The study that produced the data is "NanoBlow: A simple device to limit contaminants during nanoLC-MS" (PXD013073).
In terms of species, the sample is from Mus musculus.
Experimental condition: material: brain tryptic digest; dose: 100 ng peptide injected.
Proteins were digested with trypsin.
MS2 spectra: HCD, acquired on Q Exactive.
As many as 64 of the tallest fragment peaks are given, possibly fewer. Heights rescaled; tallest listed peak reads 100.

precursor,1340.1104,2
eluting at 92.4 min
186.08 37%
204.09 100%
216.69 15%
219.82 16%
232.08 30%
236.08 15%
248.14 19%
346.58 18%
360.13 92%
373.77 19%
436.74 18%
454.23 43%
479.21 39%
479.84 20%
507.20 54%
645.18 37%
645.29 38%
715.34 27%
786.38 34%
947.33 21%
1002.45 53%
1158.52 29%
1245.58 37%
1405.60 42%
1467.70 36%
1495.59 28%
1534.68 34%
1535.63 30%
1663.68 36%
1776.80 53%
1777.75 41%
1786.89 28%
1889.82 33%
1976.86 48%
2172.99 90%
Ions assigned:
454.23 → y4
715.34 → y6
786.38 → y7
1002.45 → y9
1158.52 → y11
1245.58 → y12
1405.60 → y13
1534.68 → y14
1663.68 → y15
1776.80 → y16
1889.82 → y17
1976.86 → y18
2172.99 → y20
232.08 → b2
360.13 → b3
507.20 → b4
479.21 → a4
Sequences that fit: {"AC[+57.0215]QFPVSLLEEC[+57.0215]SGVTDANFGYSK": 0.99}
Modified residues: carbamidomethylation on C2 and carbamidomethylation on C12
Molecular formula: C116H175N29O40S2
Monoisotopic mass: 2678.1993 Da
Matched intensity: 59%
Cleavages seen: 15 of 23
Organism: Mus musculus
Order taken from the database: A1-C2, P5-V6, G14-V15, T16-D17, N19-F20, G21-K24